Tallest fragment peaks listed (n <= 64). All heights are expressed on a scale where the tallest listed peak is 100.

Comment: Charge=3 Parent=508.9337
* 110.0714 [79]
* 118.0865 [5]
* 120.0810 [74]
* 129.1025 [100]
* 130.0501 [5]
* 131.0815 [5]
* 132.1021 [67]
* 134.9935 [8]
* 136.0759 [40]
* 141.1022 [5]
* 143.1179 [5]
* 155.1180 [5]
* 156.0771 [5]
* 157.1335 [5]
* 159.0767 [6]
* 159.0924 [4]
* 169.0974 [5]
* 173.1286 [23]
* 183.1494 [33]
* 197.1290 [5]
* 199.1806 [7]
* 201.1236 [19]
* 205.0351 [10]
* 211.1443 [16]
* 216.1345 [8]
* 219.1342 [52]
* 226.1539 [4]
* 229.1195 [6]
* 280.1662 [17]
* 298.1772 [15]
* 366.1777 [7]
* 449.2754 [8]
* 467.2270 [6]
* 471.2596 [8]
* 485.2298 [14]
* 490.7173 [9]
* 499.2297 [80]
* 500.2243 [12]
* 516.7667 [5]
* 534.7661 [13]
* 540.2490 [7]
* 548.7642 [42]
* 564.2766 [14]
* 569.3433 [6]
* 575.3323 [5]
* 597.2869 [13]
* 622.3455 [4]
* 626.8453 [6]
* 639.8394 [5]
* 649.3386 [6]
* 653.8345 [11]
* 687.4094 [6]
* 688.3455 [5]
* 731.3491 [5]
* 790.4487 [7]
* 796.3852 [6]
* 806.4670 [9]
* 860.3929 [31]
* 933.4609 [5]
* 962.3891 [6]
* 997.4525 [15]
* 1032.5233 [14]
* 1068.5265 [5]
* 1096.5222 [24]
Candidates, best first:
1) KNM(ox)QNVEHVPLSL (secure)
Modifications: oxidation on M3
Chemical formula: C65H109N19O21S
Matched intensity: 56%
Source protein: Proteasome subunit beta type-1 (PSMB1, P20618)
Protein positions: 184-196
Protein's organism: Homo sapiens
Measured neutral mass: 1523.779 Da
Residues whose order the peaks leave open: K1-V6
Fragment assignments: immonium H at 110.0714, y1 at 132.1021, int PL-CO at 183.1494, int VP at 197.1290, y2-H2O at 201.1236, int PL at 211.1443, y2 at 219.1342, int VE at 229.1195, int PLS-H2O at 280.1662, int PLS at 298.1772, b6^2 at 366.1777, b8-NH3^2 at 490.7173, b8^2 at 499.2297, b4-H2O at 500.2243, b9-NH3^2 at 540.2490, b9^2 at 548.7642, b10^2 at 597.2869, b11^2 at 653.8345, b12-H2O^2 at 688.3455, b6 at 731.3491, b7 at 860.3929, b8 at 997.4525, b9-CH4SO at 1032.5233, a9 at 1068.5265, b9 at 1096.5222

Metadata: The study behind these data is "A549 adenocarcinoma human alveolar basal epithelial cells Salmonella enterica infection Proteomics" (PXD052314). Species in the dataset: Escherichia coli and Homo sapiens. Sample details: strain: A549; material: cells. Data were acquired on peptides that had not been treated with a protease. The mass spectrometer used was Orbitrap Exploris 480, with HCD as the fragmentation method.